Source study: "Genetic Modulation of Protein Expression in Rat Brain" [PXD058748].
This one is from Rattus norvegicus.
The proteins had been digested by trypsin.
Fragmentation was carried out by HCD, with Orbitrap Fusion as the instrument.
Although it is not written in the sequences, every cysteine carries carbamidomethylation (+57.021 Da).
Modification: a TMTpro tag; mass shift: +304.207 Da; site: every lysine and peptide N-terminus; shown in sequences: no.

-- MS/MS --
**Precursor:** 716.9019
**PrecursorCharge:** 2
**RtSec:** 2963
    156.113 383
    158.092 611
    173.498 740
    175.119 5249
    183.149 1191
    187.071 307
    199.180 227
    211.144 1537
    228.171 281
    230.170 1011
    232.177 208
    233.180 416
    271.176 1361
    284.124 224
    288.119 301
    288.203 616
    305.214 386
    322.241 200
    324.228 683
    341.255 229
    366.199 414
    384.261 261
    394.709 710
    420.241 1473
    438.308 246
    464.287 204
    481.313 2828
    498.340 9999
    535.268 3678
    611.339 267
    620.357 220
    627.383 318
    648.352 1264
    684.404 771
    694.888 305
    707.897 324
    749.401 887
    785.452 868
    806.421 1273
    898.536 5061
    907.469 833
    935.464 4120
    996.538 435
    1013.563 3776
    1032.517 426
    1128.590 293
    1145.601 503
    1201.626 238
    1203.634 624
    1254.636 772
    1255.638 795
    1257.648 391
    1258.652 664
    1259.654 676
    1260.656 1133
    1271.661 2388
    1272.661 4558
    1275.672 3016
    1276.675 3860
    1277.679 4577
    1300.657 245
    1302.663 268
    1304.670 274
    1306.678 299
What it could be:
#1 DDITGEPLIR 99%
Theoretical neutral mass: 1431.7894 Da
Precursor error: -0.1 ppm
Matched intensity: 63%
Bonds covered: 9 of 9
From protein: Adenylate kinase 2, mitochondrial (Ak2, P29410)
Neutral mass: 1431.789 Da
Residues the ladder does not order: none
Fragment annotation:
- y1-NH3+, 158.09
- y1+, 175.12
- internal PL-CO, 183.15
- internal GE, 187.07
- internal PL, 211.14
- y2-NH3+, 271.18
- internal GEP, 284.12
- internal TGE, 288.12
- y2+, 288.20
- tag ion, 305.21
- internal PLI, 324.23
- y3-NH3+, 384.26
- b1+, 420.24
- y4-NH3+, 481.31
- y4+, 498.34
- b2+, 535.27
- a3+, 620.36
- y5+, 627.38
- b3+, 648.35
- y6+, 684.40
- precursor-H2O++, 707.90
- b4+, 749.40
- y7+, 785.45
- b5+, 806.42
- y8+, 898.54
- a6+, 907.47
- b6+, 935.46
- y9-NH3+, 996.54
- y9+, 1013.56
- b7+, 1032.52
- b8+, 1145.60